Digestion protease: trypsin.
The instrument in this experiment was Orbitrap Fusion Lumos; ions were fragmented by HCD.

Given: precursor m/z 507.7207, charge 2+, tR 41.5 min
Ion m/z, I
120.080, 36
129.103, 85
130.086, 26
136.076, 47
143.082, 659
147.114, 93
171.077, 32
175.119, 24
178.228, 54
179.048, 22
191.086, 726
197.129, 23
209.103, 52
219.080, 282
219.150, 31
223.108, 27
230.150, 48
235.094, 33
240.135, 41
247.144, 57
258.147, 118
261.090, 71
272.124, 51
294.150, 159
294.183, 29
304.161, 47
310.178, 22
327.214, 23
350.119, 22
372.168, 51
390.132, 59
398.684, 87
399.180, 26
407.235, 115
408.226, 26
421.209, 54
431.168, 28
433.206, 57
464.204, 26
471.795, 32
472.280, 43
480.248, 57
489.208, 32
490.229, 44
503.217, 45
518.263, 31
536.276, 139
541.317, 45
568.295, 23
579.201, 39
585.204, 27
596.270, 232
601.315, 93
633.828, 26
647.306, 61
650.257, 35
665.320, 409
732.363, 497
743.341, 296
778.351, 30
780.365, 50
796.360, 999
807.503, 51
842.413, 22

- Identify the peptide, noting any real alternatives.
  SMMEEIM(ox)K [secure, 99%]

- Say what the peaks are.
  y1-H2O = 129.103; y1-NH3 = 130.086; y1 = 147.114; a2 = 191.086; b2 = 219.080; y2-CH4SO = 230.150; internal ME = 261.090; y2 = 294.150; b3 = 350.119; internal MEE = 390.132; y6++ = 398.684; y3 = 407.235; y7++ = 464.204; y4-CH4SO = 472.280; internal MEEI = 503.217; y4-H2O = 518.263; y4 = 536.276; y5-H2O = 647.306; y5 = 665.320; y6-CH4SO = 732.363; y6-H2O = 778.351; y6 = 796.360
Probable co-eluting peptide: GDVFYEER, 2+, precursor 507.73. Ions: y1 = 175.119; b3 = 272.124; y2 = 304.161; y3 = 433.206; y4 = 596.270; y5 = 743.341; y6 = 842.413